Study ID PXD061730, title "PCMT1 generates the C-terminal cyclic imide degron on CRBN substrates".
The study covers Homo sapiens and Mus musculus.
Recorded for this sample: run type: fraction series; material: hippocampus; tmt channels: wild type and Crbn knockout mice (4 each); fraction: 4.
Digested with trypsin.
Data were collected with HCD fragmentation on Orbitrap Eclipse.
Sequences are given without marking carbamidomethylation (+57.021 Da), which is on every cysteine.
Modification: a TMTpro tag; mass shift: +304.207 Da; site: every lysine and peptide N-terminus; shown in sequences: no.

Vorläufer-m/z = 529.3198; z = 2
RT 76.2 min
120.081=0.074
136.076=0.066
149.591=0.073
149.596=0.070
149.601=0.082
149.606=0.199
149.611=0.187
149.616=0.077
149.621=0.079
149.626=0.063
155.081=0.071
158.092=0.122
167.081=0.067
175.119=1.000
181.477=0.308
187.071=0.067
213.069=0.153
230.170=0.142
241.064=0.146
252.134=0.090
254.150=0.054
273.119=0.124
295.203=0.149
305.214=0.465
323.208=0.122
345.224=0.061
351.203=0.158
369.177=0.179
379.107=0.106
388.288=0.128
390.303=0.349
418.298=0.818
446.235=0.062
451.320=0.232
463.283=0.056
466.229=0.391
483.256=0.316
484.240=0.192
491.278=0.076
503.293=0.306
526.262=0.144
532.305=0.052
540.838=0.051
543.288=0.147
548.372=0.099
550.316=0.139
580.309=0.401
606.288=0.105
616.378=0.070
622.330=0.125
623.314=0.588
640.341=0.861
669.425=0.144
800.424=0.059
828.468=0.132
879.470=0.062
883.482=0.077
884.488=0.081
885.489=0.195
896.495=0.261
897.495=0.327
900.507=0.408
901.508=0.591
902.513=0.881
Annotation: 158.092 [y1-17], 175.119 [y1], 252.134 [int. PPG], 254.150 [int. PGV], 273.119 [y2-17], 305.214 [cleaved tag], 351.203 [int. PPGV], 369.177 [int. PGVD], 390.303 [a1], 418.298 [b1], 446.235 [y4], 466.229 [int. PPGVD], 526.262 [y5-17], 543.288 [y5], 622.330 [y6-18], 623.314 [y6-17], 640.341 [y6], 669.425 [b4]
Best candidate: LPPGVDR
Conf.: 98%
Other possibilities: -
Elemental formula: C41[13C]7H81N11[15N]2O13
Precursor error: -0.2 ppm
Measured neutral mass: 1056.625 Da